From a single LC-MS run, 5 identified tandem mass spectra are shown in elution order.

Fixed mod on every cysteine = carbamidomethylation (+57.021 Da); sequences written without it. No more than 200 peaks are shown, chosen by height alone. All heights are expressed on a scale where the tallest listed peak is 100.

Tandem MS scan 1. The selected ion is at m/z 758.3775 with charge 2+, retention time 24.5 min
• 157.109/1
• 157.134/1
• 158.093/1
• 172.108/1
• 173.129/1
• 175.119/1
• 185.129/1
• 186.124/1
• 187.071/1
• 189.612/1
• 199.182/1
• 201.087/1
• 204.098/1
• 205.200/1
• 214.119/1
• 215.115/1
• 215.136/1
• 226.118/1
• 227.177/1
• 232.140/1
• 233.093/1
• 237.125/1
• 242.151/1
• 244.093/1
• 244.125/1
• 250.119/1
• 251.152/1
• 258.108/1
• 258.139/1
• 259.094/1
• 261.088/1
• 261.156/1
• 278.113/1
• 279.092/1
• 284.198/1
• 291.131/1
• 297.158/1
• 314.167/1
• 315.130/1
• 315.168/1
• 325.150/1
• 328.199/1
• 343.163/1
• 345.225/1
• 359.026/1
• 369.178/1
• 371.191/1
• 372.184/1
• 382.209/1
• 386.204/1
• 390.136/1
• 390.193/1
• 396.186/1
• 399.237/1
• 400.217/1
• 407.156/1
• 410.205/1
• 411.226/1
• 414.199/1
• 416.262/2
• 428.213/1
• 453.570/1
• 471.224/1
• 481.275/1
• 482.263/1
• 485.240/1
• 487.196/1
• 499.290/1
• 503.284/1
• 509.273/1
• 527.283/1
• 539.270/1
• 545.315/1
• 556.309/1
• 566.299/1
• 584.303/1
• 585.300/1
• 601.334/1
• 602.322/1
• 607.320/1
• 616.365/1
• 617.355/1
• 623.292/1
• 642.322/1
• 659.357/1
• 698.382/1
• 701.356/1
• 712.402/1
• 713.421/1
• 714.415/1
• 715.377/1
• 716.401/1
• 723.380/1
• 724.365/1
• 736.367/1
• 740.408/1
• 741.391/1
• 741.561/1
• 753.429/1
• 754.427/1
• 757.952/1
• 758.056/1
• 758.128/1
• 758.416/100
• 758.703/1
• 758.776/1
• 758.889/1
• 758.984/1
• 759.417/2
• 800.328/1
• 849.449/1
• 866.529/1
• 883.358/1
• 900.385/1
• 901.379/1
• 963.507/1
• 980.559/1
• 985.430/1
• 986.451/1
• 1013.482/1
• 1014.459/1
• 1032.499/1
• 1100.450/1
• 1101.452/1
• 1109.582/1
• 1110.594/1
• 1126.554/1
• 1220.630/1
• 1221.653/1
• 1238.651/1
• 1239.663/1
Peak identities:
- 244.125: y2-17
- 250.119: a2
- 261.088: b2-17
- 261.156: y2
- 278.113: b2
- 372.184: y3-18
- 390.136: b3-17
- 390.193: y3
- 407.156: b3
- 482.263: y8-17^2+
- 503.284: y4
- 616.365: y5
- 701.356: y11^2+
- 753.429: y6
- 754.427: y6 isotope
- 883.358: b7-17
- 900.385: b7
- 980.559: y8
- 1013.482: b8
- 1109.582: y9
- 1110.594: y9 isotope
- 1126.554: b9
- 1220.630: y10-18
- 1238.651: y10
- 1239.663: y10 isotope
Candidate sequences: {"NYEENIHILENK": "90%"}
Mods: none
Theoretical neutral mass: 1514.7365 Da
Mass error: +2.6 ppm
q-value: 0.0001

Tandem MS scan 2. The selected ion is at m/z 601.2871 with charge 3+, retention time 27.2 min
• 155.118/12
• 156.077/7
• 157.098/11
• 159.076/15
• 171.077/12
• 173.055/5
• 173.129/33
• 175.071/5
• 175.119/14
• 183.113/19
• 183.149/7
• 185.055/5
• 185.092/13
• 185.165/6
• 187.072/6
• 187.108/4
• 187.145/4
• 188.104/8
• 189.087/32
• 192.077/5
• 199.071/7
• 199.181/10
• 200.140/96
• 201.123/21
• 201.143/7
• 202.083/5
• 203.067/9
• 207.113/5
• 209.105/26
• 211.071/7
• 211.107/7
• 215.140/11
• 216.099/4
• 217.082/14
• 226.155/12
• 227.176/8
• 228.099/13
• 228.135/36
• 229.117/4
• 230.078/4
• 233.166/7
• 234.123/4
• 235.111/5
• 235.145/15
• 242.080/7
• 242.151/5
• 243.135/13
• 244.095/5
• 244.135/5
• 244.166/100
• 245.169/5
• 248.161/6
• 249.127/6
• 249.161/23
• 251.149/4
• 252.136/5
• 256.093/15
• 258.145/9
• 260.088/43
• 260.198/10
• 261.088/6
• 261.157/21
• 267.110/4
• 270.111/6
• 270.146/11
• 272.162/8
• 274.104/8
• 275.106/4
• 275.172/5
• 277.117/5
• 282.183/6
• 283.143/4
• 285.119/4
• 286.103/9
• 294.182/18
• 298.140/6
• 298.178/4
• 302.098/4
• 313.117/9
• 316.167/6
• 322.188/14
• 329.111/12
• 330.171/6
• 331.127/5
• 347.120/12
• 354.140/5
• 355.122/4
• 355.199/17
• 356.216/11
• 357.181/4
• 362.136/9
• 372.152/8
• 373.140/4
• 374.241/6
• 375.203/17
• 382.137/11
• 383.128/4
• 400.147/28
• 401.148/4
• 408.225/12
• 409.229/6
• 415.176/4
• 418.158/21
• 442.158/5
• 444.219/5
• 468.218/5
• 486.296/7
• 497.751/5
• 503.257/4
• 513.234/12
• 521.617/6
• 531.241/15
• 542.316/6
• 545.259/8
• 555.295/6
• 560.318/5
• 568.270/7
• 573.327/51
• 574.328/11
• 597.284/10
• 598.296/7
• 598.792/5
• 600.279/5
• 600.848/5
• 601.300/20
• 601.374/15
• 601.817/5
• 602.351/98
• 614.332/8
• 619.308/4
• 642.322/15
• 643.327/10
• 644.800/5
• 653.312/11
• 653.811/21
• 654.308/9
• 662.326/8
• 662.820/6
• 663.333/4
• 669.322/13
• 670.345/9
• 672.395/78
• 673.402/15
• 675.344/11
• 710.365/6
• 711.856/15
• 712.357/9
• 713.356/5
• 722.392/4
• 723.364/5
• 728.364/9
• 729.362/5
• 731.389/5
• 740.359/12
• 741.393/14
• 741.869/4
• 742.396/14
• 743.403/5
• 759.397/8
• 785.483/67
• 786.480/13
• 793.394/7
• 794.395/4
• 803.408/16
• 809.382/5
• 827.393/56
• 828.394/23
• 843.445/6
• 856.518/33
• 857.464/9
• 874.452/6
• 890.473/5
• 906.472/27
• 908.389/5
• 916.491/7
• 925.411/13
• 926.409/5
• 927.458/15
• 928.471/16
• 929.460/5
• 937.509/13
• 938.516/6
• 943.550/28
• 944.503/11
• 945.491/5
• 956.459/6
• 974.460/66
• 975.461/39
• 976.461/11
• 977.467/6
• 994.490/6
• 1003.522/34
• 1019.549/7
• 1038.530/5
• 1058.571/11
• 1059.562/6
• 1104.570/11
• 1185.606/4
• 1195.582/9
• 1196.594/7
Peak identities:
- 189.087: a2
- 199.071: b2-18
- 217.082: b2
- 294.182: y2
- 362.136: b3-18
- 497.751: y8^2+
- 597.284: y5
- 598.296: y10^2+
- 598.792: y10^2+ isotope
- 653.312: y11-18^2+
- 653.811: y11-17^2+
- 654.308: y11-17^2+ isotope
- 662.326: y11^2+
- 710.365: y6
- 711.856: y12^2+
- 712.357: y12^2+ isotope
- 793.394: y13^2+
- 994.490: y8
- 1195.582: y10
- 1196.594: y10 isotope
Candidate sequences: {"DTYVQSNHFISSEFK": "90%"}
Mods: none
Theoretical neutral mass: 1800.8319 Da
Mass error: +4.2 ppm
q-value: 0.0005
Probable co-eluting peptide: DGTGEVSFFNK, 2+, precursor 600.78. Ions: b2 173.055, y2 261.157, b3 274.104, b4 331.127, y3 408.225, y4 555.295, y5 642.322, y6 741.393, y8 927.458

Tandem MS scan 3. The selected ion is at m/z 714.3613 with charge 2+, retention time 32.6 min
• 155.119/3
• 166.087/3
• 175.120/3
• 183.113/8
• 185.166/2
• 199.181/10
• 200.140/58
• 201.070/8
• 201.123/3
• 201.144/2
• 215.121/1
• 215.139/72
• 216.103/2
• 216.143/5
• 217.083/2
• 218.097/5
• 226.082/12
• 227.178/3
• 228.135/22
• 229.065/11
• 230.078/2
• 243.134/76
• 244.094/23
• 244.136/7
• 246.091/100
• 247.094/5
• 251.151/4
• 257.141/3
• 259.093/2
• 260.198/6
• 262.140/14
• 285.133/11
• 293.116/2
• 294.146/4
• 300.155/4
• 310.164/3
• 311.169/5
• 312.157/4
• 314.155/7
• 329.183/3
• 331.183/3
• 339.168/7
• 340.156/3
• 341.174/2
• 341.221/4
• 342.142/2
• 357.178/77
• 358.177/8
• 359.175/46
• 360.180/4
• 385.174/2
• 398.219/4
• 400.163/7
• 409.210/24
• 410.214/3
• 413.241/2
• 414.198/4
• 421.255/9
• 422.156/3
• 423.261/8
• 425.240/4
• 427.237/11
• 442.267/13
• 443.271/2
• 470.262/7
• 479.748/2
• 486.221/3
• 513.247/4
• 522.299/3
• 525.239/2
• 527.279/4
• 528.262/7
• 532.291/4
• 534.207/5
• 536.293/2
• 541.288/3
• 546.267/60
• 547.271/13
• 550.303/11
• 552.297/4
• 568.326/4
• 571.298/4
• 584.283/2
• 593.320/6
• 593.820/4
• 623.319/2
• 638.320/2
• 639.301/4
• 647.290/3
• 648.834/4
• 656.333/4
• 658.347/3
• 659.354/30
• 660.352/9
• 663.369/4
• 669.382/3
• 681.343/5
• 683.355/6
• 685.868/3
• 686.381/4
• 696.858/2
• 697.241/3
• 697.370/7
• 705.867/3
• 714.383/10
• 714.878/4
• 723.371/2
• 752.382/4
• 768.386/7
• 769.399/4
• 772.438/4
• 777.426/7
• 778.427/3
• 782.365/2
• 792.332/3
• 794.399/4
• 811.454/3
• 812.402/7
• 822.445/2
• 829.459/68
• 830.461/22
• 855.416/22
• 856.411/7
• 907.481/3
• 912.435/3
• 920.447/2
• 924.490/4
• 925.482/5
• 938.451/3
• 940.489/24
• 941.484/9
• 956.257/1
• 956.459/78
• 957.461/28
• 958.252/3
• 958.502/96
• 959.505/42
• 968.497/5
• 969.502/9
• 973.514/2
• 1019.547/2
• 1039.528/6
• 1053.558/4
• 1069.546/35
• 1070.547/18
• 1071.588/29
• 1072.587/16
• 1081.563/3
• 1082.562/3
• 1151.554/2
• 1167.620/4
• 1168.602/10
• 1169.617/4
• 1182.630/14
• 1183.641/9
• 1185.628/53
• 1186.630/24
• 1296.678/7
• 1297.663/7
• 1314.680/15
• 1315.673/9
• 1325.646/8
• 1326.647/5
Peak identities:
- 218.097: a2
- 229.065: b2-17
- 246.091: b2
- 247.094: b2 isotope
- 260.198: y2
- 331.183: a3
- 341.221: int(NLI)
- 359.175: b3
- 360.180: b3 isotope
- 422.156: int(EEY)
- 423.261: y3
- 442.267: int(NLIT)
- 443.271: int(NLIT) isotope
- 552.297: y4
- 648.834: y11^2+
- 681.343: y5
- 768.386: y6
- 855.416: y7
- 938.451: y8-18
- 956.459: y8
- 957.461: y8 isotope
- 1069.546: y9
- 1070.547: y9 isotope
- 1182.630: y10
- 1183.641: y10 isotope
- 1296.678: y11
Candidate sequences: {"MNLITSSEEYLK": "99%"}
Mods: none
Theoretical neutral mass: 1426.7014 Da
Mass error: +4.7 ppm
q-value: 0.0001
Probable co-eluting peptide: IENIEGIIHFDK, 2+, precursor 714.38. Ions: b2 243.134, y2 262.140, b3 357.178, y3 409.210, b4 470.262, y4 546.267, y5 659.354, y6 772.438, y7 829.459, y8 958.502, y9 1071.588, y10 1185.628, y11 1314.680

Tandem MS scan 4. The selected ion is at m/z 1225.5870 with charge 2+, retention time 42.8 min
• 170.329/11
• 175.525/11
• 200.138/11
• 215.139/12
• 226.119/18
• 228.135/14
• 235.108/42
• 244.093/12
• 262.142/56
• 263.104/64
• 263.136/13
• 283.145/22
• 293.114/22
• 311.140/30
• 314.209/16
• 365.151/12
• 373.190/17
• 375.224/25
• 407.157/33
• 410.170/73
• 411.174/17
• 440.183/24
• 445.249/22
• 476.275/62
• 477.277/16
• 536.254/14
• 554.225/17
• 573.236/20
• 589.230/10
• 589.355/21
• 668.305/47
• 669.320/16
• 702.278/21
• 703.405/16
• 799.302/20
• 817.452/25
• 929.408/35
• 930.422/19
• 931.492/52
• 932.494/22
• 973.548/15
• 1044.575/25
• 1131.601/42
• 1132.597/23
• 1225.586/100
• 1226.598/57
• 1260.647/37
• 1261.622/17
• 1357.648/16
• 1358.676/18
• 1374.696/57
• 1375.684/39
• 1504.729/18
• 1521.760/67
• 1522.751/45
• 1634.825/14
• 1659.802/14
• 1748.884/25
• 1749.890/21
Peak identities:
- 200.138: int(NL-28)
- 215.139: int(LT)
- 228.135: int(NL)
- 235.108: a2
- 244.093: int(EN)
- 262.142: y2
- 263.104: b2
- 283.145: int(FY-28)
- 293.114: int(YE)
- 311.140: int(FY)
- 375.224: y3
- 407.157: int(YEN)
- 410.170: b3
- 411.174: b3 isotope
- 440.183: int(FYE)
- 476.275: y4
- 477.277: y4 isotope
- 554.225: int(FYEN)
- 573.236: b4
- 589.355: y5
- 702.278: b5
- 703.405: y6
- 799.302: b6-17
- 817.452: y7
- 929.408: b7
- 931.492: y8
- 932.494: y8 isotope
- 1044.575: y9
- 1131.601: y10
- 1132.597: y10 isotope
- 1225.586: p^2+
- 1260.647: y11
- 1357.648: y12-17
- 1374.696: y12
- 1504.729: y13-17
- 1521.760: y13
- 1522.751: y13 isotope
- 1634.825: y14
- 1748.884: y15
- 1749.890: y15 isotope
Candidate sequences: {"DFFYENLFNESINNNLTIDK": "99%"}
Mods: none
Theoretical neutral mass: 2449.1438 Da
Mass error: +6.4 ppm
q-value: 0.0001

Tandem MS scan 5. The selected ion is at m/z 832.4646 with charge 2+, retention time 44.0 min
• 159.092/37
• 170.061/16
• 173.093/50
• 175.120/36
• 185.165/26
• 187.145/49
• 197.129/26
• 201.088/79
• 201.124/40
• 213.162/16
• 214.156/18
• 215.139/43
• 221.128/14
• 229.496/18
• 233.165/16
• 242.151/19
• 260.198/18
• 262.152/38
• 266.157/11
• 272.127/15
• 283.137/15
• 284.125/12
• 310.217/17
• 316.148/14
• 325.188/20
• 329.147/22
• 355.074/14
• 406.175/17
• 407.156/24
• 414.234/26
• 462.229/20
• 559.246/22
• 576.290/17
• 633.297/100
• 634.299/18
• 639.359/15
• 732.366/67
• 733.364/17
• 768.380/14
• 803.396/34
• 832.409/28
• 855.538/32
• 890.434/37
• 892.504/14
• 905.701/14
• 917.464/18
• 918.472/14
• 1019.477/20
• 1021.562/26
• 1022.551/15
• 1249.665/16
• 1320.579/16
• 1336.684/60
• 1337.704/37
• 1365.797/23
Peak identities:
- 187.145: a2
- 197.129: b2-18
- 215.139: b2
- 260.198: y2
- 310.217: b3-18
- 892.504: y7
- 1021.562: y8
- 1249.665: y10
- 1336.684: y11
Candidate sequences: {"LTISDIENIEYILK": "90%"}
Mods: none
Theoretical neutral mass: 1662.9080 Da
Mass error: +4.0 ppm
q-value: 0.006

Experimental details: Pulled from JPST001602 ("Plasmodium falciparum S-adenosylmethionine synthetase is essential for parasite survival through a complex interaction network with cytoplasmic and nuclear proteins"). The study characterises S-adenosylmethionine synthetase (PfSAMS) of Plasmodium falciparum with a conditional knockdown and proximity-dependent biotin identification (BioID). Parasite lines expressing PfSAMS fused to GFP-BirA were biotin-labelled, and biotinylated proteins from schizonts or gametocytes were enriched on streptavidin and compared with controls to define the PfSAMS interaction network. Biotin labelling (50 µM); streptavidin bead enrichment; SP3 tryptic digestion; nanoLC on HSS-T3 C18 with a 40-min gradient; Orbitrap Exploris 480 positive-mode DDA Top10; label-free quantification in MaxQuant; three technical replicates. The digest was prepared with trypsin. Fragmentation | HCD.